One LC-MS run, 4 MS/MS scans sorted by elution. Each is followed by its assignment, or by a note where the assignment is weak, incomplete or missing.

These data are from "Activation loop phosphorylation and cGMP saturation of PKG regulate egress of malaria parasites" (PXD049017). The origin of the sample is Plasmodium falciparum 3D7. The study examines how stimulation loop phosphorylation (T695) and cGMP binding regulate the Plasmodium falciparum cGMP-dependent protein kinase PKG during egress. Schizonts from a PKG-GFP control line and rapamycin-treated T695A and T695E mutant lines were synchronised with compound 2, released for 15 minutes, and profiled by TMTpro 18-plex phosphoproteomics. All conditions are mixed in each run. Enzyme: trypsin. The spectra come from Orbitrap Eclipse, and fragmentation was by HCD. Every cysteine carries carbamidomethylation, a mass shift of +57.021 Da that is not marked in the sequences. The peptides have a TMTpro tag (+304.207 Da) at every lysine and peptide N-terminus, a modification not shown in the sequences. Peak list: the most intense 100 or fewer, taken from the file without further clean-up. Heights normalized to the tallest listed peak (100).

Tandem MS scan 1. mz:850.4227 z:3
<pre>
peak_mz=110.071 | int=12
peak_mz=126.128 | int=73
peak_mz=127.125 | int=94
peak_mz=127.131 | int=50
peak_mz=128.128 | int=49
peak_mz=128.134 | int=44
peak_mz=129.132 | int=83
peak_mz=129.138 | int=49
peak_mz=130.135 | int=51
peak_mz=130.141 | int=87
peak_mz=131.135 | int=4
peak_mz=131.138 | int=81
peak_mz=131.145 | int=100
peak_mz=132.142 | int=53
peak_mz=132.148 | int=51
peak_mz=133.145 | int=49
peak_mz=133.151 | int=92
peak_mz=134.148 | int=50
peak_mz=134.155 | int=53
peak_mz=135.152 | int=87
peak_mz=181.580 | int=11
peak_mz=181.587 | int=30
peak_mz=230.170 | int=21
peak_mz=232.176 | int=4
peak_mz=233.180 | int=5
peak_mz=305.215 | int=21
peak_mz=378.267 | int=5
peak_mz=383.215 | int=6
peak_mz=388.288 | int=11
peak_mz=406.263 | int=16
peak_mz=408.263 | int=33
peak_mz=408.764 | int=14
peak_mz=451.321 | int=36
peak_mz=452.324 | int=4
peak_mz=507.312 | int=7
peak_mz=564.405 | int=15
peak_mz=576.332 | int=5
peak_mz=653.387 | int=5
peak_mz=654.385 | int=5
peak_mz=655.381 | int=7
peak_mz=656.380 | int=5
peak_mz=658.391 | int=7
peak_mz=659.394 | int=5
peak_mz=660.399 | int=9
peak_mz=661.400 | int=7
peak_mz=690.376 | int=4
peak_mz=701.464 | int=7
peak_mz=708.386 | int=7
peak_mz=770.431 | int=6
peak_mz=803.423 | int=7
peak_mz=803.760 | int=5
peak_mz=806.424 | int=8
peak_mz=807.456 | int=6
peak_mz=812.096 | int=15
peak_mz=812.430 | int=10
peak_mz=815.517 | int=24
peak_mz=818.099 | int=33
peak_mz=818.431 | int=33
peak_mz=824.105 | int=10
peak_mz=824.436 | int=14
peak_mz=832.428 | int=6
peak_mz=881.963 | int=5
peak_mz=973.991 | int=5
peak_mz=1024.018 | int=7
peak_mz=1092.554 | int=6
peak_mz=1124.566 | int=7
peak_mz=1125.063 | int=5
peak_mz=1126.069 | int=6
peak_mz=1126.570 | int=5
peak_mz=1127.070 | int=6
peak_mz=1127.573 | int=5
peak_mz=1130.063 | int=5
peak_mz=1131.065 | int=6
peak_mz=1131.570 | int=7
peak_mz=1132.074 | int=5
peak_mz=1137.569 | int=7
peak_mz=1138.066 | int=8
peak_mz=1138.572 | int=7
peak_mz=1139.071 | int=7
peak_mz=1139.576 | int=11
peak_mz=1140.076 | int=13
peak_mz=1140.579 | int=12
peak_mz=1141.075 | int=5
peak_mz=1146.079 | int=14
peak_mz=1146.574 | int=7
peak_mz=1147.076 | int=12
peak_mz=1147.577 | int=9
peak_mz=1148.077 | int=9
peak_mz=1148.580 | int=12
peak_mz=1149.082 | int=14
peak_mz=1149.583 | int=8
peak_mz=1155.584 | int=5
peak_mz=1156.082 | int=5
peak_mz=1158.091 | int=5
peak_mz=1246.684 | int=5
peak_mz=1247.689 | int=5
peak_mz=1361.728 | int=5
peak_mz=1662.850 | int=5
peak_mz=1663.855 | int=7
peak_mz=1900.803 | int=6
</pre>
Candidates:
#1 TTSNVS(ph)TNNTTNDHARK (75%)
#2 TTSNVST(ph)NNTTNDHARK (25%)
The peaks do not settle the modification site.
Fragment matches (best match): 110.071 (imm(H)), 126.128 (reporter ion), 127.125 (reporter ion), 127.131 (reporter ion), 128.128 (reporter ion), 128.134 (reporter ion), 129.132 (reporter ion), 129.138 (reporter ion), 130.135 (reporter ion), 130.141 (reporter ion), 131.135 (reporter ion), 131.138 (reporter ion), 131.145 (reporter ion), 132.142 (reporter ion), 132.148 (reporter ion), 133.145 (reporter ion), 133.151 (reporter ion), 134.148 (reporter ion), 134.155 (reporter ion), 135.152 (reporter ion), 305.215 (cleaved tag), 378.267 (a1), 406.263 (b1), 408.263 (y4^2+), 408.764 (y4^2+ M+1), 451.321 (y1), 452.324 (y1 M+1), 507.312 (b2), 576.332 (b3-H2O), 690.376 (b4-H2O), 708.386 (b4), 807.456 (b5), 815.517 (y4), 1246.684 (y8), 1247.689 (y8 M+1)

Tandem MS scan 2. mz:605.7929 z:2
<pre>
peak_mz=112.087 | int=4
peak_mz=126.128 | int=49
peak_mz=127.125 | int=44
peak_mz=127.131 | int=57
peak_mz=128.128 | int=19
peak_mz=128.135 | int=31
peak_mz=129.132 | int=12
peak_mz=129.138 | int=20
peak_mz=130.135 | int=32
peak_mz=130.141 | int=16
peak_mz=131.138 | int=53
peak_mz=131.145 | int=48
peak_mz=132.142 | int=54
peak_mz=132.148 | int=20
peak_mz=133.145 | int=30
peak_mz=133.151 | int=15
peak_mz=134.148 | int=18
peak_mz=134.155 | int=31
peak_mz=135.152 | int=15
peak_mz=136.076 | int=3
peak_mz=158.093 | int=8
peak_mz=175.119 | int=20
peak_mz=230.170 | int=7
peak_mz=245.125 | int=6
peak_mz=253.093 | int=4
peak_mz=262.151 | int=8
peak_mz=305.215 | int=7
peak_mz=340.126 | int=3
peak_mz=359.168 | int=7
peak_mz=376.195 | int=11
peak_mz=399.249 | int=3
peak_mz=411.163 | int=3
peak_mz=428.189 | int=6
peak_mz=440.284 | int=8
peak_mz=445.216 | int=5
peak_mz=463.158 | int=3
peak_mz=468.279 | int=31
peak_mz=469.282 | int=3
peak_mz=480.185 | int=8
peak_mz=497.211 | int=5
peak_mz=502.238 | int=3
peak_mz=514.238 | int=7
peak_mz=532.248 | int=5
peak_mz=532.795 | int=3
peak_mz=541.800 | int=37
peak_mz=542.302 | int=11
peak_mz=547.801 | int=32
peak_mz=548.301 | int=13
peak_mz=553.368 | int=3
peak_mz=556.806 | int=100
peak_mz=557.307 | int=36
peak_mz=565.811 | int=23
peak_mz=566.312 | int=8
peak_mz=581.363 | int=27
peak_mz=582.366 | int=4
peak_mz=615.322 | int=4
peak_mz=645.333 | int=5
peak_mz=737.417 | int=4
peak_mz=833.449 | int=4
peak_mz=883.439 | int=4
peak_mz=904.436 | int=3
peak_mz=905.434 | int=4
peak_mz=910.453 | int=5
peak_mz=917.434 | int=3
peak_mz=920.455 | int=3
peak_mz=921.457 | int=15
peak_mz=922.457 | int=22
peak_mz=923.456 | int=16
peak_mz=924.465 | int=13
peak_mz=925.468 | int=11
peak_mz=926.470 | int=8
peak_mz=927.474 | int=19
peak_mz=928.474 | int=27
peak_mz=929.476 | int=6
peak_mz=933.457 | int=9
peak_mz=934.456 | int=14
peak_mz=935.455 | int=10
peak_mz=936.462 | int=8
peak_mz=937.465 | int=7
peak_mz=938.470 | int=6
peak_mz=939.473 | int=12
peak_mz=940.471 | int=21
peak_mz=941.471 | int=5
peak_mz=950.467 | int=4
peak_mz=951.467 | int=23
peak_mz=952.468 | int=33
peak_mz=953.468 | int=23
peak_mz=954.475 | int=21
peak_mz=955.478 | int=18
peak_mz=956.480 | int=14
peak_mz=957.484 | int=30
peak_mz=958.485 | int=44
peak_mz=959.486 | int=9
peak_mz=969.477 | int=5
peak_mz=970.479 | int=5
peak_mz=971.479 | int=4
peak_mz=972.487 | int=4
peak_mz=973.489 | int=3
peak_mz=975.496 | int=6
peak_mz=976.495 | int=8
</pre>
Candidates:
#1 YLSS(ph)NSR (98%)
Elemental formula: C42[13C]7H81N12[15N]2O19P | Calculated monoisotopic mass: 1209.5716 Da
Fragment matches: 112.087 (imm(R-NH3)), 126.128 (reporter ion), 127.125 (reporter ion), 127.131 (reporter ion), 128.128 (reporter ion), 128.135 (reporter ion), 129.132 (reporter ion), 129.138 (reporter ion), 130.135 (reporter ion), 130.141 (reporter ion), 131.138 (reporter ion), 131.145 (reporter ion), 132.142 (reporter ion), 132.148 (reporter ion), 133.145 (reporter ion), 133.151 (reporter ion), 134.148 (reporter ion), 134.155 (reporter ion), 135.152 (reporter ion), 136.076 (imm(Y)), 158.093 (y1-NH3), 175.119 (y1), 245.125 (y2-NH3), 262.151 (y2), 305.215 (cleaved tag), 359.168 (y3-NH3), 376.195 (y3), 440.284 (a1), 445.216 (y4-H3PO4), 468.279 (b1), 469.282 (b1 M+1), 532.248 (y5-H3PO4), 553.368 (a2), 556.806 (parent-H3PO4^2+), 557.307 (parent-H3PO4^2+ M+1), 581.363 (b2), 582.366 (b2 M+1), 645.333 (y6-H3PO4), 737.417 (b4-H3PO4)

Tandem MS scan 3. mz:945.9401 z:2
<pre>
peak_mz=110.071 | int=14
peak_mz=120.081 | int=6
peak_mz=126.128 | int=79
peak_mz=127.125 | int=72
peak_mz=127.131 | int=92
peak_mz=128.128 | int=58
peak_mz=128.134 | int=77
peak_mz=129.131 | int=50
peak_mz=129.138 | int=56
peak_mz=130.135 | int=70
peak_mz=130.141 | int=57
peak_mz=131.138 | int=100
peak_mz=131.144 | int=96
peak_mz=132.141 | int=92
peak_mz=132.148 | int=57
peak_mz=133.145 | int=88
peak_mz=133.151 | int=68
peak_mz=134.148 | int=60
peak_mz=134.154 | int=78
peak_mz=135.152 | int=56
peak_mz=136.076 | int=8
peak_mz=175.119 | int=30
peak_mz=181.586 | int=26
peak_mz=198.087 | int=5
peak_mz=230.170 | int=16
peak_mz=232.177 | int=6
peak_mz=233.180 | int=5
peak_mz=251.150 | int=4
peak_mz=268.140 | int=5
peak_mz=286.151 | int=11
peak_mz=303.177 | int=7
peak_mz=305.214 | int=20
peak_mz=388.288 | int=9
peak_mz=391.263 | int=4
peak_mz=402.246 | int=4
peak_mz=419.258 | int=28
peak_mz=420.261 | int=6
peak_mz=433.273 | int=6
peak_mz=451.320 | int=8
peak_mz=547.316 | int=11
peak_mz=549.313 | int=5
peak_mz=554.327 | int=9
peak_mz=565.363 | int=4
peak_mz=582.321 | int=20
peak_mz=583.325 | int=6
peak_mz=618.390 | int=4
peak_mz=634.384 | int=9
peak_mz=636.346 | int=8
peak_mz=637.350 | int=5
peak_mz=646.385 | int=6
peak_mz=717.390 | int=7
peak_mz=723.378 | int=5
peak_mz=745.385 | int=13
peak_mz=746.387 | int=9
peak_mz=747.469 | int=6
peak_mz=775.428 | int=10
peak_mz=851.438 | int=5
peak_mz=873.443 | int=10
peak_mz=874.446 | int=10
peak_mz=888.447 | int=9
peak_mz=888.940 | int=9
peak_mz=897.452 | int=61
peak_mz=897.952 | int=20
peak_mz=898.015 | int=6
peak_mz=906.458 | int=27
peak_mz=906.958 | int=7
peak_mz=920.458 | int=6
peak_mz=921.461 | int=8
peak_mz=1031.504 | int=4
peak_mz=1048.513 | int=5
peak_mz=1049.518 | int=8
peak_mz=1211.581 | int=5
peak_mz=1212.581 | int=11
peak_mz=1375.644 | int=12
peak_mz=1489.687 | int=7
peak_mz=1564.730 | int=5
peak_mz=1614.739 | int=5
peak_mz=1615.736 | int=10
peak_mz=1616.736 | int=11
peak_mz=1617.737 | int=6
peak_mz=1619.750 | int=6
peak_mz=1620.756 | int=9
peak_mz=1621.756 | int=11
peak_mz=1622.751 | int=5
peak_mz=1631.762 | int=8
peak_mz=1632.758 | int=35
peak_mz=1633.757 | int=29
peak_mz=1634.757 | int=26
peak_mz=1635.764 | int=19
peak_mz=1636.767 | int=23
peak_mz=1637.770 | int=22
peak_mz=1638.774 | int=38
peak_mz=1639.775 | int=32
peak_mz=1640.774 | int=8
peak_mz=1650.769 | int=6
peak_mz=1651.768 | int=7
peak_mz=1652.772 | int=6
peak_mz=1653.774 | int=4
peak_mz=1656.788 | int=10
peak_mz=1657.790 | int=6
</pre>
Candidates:
#1 NYYQS(ph)QSSFVQR (70%)
#2 NYYQSQS(ph)SFVQR (25%)
The peaks do not settle the modification site.
Fragment matches (best match): 120.081 (imm(F)), 126.128 (reporter ion), 127.125 (reporter ion), 127.131 (reporter ion), 128.128 (reporter ion), 128.134 (reporter ion), 129.131 (reporter ion), 129.138 (reporter ion), 130.135 (reporter ion), 130.141 (reporter ion), 131.138 (reporter ion), 131.144 (reporter ion), 132.141 (reporter ion), 132.148 (reporter ion), 133.145 (reporter ion), 133.151 (reporter ion), 134.148 (reporter ion), 134.154 (reporter ion), 135.152 (reporter ion), 136.076 (imm(Y)), 175.119 (y1), 286.151 (y2-NH3), 303.177 (y2), 305.214 (cleaved tag), 391.263 (a1), 402.246 (y3), 419.258 (b1), 420.261 (b1 M+1), 549.313 (y4), 554.327 (a2), 582.321 (b2), 583.325 (b2 M+1), 636.346 (y5), 637.350 (y5 M+1), 717.390 (a3), 723.378 (y6), 745.385 (b3), 746.387 (b3 M+1), 851.438 (y7), 873.443 (b4), 874.446 (b4 M+1), 920.458 (y8-H3PO4), 1048.513 (y9-H3PO4), 1211.581 (y10-H3PO4)

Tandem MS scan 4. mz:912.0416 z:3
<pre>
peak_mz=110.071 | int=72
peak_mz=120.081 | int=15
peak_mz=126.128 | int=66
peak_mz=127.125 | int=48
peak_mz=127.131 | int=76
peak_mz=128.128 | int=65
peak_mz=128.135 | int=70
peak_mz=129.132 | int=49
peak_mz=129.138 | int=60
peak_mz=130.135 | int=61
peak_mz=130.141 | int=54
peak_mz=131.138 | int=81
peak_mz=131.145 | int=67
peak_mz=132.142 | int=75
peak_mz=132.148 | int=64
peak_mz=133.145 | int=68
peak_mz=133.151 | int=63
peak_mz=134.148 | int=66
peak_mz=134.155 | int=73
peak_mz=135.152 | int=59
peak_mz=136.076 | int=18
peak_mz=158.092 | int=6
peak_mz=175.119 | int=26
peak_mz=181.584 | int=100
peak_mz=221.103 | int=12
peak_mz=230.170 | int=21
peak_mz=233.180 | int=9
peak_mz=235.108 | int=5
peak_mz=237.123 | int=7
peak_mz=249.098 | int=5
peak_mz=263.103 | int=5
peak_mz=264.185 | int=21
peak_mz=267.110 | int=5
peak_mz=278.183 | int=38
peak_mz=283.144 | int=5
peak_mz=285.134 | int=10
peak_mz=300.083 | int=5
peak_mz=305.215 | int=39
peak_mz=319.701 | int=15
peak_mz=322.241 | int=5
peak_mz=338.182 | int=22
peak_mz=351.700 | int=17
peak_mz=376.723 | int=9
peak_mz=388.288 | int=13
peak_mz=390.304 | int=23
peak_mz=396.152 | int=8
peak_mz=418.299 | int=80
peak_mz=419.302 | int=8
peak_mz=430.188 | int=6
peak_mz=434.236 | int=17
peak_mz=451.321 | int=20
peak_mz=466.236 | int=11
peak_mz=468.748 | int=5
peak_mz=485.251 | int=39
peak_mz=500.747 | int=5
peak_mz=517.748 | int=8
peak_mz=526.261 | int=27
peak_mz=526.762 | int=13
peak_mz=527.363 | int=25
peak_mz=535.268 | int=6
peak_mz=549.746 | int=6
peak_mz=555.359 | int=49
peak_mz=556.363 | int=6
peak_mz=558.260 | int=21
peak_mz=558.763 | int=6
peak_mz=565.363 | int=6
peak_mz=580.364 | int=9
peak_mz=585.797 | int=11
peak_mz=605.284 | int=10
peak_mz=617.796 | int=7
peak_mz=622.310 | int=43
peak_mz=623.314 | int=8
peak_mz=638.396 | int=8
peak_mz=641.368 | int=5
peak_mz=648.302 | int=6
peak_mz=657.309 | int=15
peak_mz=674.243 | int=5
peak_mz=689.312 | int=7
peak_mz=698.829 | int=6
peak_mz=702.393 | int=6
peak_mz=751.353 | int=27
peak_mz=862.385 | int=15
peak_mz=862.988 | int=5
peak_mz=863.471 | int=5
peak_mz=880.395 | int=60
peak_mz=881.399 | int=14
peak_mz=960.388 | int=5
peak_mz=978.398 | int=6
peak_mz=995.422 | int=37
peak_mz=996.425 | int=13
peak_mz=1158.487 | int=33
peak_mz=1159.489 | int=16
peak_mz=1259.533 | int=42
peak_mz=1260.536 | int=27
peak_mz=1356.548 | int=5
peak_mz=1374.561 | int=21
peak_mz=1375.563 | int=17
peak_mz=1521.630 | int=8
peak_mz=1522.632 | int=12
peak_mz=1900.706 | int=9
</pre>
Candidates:
#1 LHM(ox)NDS(ph)DFDTYDEEHFYR (99%)
Elemental formula: C110[13C]7H162N27[15N]2O43PS | Calculated monoisotopic mass: 2733.1015 Da
Fragment matches: 110.071 (imm(H)), 120.081 (imm(F)), 126.128 (reporter ion), 127.125 (reporter ion), 127.131 (reporter ion), 128.128 (reporter ion), 128.135 (reporter ion), 129.132 (reporter ion), 129.138 (reporter ion), 130.135 (reporter ion), 130.141 (reporter ion), 131.138 (reporter ion), 131.145 (reporter ion), 132.142 (reporter ion), 132.148 (reporter ion), 133.145 (reporter ion), 133.151 (reporter ion), 134.148 (reporter ion), 134.155 (reporter ion), 135.152 (reporter ion), 136.076 (imm(Y)), 158.092 (y1-NH3), 175.119 (y1), 235.108 (DF-CO internal), 249.098 (EH-H2O internal), 263.103 (DF internal), 267.110 (EH internal), 278.183 (b2^2+), 285.134 (HF internal), 305.215 (cleaved tag), 338.182 (y2), 351.700 (b3^2+), 390.304 (a1), 396.152 (EEH internal), 418.299 (b1), 419.302 (b1 M+1), 466.236 (b5^2+), 485.251 (y3), 500.747 (b6-H3PO4^2+), 527.363 (a2), 555.359 (b2), 556.363 (b2 M+1), 558.260 (b7-H3PO4^2+), 558.763 (b7-H3PO4^2+ M+1), 605.284 (y4-NH3), 622.310 (y4), 623.314 (y4 M+1), 638.396 (b3-CH4SO), 689.312 (b9-H3PO4^2+), 702.393 (b3), 751.353 (y5), 862.385 (y6-H2O), 880.395 (y6), 881.399 (y6 M+1), 978.398 (y7-NH3), 995.422 (y7), 996.425 (y7 M+1), 1158.487 (y8), 1159.489 (y8 M+1), 1259.533 (y9), 1260.536 (y9 M+1), 1356.548 (y10-H2O), 1374.561 (y10), 1375.563 (y10 M+1), 1521.630 (y11), 1522.632 (y11 M+1)